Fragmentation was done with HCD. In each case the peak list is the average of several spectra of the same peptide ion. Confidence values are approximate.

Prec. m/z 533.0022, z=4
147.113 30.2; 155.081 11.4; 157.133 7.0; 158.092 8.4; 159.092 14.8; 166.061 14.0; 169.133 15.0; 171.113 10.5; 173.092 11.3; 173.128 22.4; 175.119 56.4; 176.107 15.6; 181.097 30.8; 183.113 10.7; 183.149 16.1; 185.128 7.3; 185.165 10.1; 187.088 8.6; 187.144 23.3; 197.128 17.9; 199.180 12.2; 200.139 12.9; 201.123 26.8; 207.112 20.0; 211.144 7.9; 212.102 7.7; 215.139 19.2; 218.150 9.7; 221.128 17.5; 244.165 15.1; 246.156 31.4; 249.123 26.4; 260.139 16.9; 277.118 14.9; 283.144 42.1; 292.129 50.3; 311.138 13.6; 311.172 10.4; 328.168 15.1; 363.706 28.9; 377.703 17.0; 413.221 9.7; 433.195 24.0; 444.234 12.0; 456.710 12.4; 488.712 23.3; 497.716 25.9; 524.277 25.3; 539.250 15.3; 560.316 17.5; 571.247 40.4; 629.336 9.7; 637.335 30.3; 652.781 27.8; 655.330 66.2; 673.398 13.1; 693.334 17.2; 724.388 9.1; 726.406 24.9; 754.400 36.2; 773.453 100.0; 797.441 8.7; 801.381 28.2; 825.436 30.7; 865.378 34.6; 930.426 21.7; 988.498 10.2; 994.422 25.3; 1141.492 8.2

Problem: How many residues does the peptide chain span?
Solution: A total of 17 residues.

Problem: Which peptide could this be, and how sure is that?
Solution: {"TWRPNVAYFEGDNEM[Oxidation]KR": 0.99}

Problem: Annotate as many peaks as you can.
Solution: {"y1-NH3": 158.092, "immonium W": 159.092, "y1": 175.119, "a2": 260.139, "int(PNV)": 311.172, "b5++": 328.168, "b6++": 377.703, "b7++": 413.221, "y7++": 433.195, "b3": 444.234, "y8-H2O++": 488.712, "y8++": 497.716, "y9-CH4SO++": 539.250, "y9++": 571.247, "y5-CH4SO": 629.336, "y10++": 652.781, "b5": 655.330, "y5": 693.334, "a6": 726.406, "b6": 754.400, "a7": 797.441, "y7-CH4SO": 801.381, "b7": 825.436, "y7": 865.378, "y8-CH4SO": 930.426, "b8": 988.498, "y8": 994.422, "y9": 1141.492}

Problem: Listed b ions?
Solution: b3, b5, b6, b7 and b8.